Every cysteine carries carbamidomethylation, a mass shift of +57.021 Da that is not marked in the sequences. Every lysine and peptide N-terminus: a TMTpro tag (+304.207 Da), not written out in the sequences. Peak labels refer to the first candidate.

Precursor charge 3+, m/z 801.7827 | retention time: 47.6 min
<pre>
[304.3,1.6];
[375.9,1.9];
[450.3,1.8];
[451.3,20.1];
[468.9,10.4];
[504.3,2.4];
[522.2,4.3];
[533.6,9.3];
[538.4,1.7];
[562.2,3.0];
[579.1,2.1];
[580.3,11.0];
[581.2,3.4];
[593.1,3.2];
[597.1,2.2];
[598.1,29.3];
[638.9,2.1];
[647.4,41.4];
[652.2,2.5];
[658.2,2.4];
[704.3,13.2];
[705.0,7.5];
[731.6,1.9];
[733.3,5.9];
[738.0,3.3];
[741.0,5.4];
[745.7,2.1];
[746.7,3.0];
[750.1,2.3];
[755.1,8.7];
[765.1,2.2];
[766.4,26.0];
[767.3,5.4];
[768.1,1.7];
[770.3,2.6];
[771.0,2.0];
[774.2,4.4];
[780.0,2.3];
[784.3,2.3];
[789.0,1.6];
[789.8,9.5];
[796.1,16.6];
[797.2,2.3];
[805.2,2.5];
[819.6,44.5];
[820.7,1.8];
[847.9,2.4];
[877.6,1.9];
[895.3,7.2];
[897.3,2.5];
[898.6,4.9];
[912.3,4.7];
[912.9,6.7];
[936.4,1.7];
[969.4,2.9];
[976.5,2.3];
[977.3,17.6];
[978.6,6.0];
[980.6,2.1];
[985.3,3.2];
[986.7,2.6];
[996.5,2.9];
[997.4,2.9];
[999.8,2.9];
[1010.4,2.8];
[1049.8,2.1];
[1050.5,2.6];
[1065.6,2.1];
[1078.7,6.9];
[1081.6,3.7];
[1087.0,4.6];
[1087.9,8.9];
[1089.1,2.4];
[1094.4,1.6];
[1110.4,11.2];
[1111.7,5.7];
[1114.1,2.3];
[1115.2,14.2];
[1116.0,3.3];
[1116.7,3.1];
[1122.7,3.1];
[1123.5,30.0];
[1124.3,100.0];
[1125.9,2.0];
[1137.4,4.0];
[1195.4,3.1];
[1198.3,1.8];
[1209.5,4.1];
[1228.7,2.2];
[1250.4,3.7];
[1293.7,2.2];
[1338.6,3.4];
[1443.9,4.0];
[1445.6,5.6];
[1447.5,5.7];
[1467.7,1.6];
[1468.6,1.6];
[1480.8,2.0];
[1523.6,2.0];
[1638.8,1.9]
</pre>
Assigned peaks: 451.3: y1 +K | 580.3: y2 +E | 766.4: y3 +W | 996.5: y5 +TE | 1110.4: y6 +N | 1209.5: y7 +V | 1338.6: y8 +E | 1467.7: y9 +E | 468.9: b3^2 +KQA | 1065.6: b4 +E | 533.6: b4^2 | 598.1: b5^2 +E | 1293.7: b6 +V | 647.4: b6^2 | 704.3: b7^2 +N | 755.1: b8^2 +T | 819.6: b9^2 +E | 977.3: b11^2 +WE | 796.1: prec-18^3 | 581.2: y2 iso1 | 767.3: y3 iso1 | 1468.6: y9 iso1
Leading candidate: KQAEEVNTEWEK
Confidence: secure
Other candidates: none in contention
Molecular formula: C88[13C]21H174N20[15N]6O33; Calculated mass: 2402.3263 Da; Bonds covered: 9 of 11; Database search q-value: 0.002; Protein: Dystrophin (DMD, P11532); Protein's organism: Homo sapiens

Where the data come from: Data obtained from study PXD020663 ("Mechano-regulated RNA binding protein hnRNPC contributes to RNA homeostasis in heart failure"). The sample was taken from Homo sapiens. Cleavage enzyme: trypsin. Measured on Orbitrap Fusion Lumos (CID). MS2 resolution: low (0.5 m/z tolerance).